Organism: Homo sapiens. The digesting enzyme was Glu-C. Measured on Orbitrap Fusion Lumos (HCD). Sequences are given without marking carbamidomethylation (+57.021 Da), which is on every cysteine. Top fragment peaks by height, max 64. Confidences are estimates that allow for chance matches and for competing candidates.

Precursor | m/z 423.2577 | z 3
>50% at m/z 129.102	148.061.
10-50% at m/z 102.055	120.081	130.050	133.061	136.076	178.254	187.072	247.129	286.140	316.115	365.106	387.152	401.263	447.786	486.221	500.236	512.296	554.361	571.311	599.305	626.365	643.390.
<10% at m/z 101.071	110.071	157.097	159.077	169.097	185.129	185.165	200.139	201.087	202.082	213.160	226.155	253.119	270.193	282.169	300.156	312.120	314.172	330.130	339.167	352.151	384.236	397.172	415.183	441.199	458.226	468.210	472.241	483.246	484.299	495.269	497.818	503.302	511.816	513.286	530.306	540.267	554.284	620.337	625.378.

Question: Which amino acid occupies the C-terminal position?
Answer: Asparagine, N.

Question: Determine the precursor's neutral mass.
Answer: 1266.751 Da, the result of (m/z minus 1.00728) times 3.

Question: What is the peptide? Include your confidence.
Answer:
1. RINQLIRQLN (99%)

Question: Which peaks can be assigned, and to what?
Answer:
101.071: Q immonium
133.061: y(1)
270.193: b(2)
384.236: b(3)
447.786: b(7)^2
484.299: a(4)
495.269: b(4)-17
503.302: b(8)-17^2
511.816: b(8)^2
512.296: b(4)
530.306: y(4)
625.378: b(5)
626.365: y(5)-17
643.390: y(5)

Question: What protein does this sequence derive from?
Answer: Ribosomal protein uL30-like (RPL7L1, Q6DKI1), residues 246 to 255.

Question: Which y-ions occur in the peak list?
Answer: y1, y4 and y5.